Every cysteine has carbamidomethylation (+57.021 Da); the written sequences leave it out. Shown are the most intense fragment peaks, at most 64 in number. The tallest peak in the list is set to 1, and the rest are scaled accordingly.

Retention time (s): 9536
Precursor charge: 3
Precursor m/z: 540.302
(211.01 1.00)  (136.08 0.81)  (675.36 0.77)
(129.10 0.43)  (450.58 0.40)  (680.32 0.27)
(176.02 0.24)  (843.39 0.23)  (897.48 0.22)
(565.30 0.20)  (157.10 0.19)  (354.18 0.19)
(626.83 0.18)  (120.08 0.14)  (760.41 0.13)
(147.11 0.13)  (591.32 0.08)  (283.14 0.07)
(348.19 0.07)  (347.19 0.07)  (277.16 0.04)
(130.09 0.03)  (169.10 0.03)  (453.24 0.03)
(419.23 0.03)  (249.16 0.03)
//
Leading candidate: VGLPANAVHDLLASNK (prob. 0.99)
Theoretical neutral mass: 1617.8839 Da; Share of listed intensity explained: 49%; Bond coverage: 9 of 15; Protein match: Peptidase, M23/M37 family (PP_0435, Q88QQ3); Taxon: Pseudomonas putida; Order not fixed by the main ion series: V1-G2, N6-V8, D10-L12, S14-N15
Labelled peaks: 147.11 [y1] | 348.19 [y3] | 419.23 [y4] | 760.41 [y7] | 897.48 [y8] | 591.32 [y11++] | 626.83 [y12++] | 675.36 [y13++] | 450.58 [y13+++] | 157.10 [b2] | 130.09 [y1-NH3] | 129.10 [a2] | 283.14 [internal-PAN] | 354.18 [internal-PANA] | 453.24 [internal-PANAV]

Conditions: The sample was prepared from Pseudomonas putida KT2440. Experimental condition: strain: PaW85 (KT2440 isogenic); material: whole cells; genotype: truA deletion; medium: M9 glucose + casamino acids; time: mid-log phase. Digestion was done with trypsin. The peptides were measured on LTQ Orbitrap XL.